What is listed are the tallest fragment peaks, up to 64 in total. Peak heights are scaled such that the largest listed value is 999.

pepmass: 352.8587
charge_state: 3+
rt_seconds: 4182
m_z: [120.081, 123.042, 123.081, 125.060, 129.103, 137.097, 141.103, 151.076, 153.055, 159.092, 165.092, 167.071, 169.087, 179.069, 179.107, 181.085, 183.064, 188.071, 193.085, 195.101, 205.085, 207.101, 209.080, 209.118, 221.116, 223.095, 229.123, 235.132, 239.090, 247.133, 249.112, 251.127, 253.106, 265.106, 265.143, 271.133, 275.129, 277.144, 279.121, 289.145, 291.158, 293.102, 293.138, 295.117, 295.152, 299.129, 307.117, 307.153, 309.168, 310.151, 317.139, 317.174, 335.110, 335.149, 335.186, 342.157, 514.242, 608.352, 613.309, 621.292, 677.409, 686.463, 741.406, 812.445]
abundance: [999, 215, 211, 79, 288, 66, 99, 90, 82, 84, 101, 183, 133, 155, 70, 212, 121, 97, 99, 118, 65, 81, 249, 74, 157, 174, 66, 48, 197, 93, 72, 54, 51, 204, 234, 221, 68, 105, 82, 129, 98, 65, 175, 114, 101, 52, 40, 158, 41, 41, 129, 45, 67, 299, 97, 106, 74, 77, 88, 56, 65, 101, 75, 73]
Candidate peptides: {"FPAKVTAHW": 0.99}
Calculated monoisotopic mass: 1055.5553 Da
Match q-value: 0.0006
What each peak is: y2 342.157, y3^2 207.101, y4 514.242, y5 613.309, y6 741.406, y7 812.445, int. TAH 310.151, immonium F 120.081, immonium W 159.092

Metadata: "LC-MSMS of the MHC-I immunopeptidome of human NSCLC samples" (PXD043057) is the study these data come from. organism=Homo sapiens. Conditions of this sample: material: lung tumor tissue; clinical group: non-small cell lung carcinoma; extract: MHC class I immunoprecipitation (W6/32), eluted peptides. Peptides analyzed as is, no protease digest. The mass spectrometer used for acquisition was orbitrap.